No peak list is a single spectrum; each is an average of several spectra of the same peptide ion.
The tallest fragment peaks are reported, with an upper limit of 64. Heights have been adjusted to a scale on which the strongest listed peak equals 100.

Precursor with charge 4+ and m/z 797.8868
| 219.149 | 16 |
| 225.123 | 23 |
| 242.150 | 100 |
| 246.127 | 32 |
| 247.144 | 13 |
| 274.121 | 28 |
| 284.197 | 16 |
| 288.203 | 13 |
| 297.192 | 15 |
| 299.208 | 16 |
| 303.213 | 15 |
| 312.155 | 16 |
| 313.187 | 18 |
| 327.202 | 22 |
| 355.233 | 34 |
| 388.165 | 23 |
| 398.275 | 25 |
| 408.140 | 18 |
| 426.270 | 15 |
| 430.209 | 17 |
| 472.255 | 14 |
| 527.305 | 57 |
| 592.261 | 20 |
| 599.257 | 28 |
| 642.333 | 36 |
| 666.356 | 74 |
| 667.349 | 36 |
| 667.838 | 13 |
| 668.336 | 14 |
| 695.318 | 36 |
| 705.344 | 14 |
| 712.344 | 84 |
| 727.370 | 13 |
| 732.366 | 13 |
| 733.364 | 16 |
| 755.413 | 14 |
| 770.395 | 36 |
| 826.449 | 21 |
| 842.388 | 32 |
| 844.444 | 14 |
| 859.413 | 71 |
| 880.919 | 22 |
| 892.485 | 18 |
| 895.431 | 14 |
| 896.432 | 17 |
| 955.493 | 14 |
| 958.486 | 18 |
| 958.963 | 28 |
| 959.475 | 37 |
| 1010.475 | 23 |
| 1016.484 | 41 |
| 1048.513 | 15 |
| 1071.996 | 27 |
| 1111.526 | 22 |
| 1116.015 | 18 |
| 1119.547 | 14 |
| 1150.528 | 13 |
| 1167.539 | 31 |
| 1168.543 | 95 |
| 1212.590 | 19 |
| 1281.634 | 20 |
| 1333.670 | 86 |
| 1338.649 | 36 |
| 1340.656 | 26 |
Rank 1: C(cam)LNPGGIFVAQN(deam)GVC(cam)FLQQEEAIDSHRK [99%]
PTMs: carbamidomethylation on C1, deamidation on N12 and carbamidomethylation on C15 | Chemical formula: C137H214N40O44S2 | Monoisotopic mass: 3187.5179 Da | Cleavages seen: 18 of 27
Identified fragments: 246.127: a2, 274.121: b2, 303.213: y2, 388.165: b3, 472.255: int PGGIF, 527.305: y4, 599.257: b6, 642.333: y5, 695.318: b7-NH3, 712.344: b7, 727.370: y12 2+, 755.413: y6, 826.449: y7, 842.388: b8-NH3, 859.413: b8, 880.919: y14 2+, 955.493: y8, 958.486: b9, 958.963: y16 2+, 959.475: y16 2+ iso1, 1016.484: y17 2+, 1071.996: y18-NH3 2+, 1116.015: y19 2+, 1212.590: y10, 1340.656: y11

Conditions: Sampled organism(s): Escherichia coli. Ions fragmented via HCD.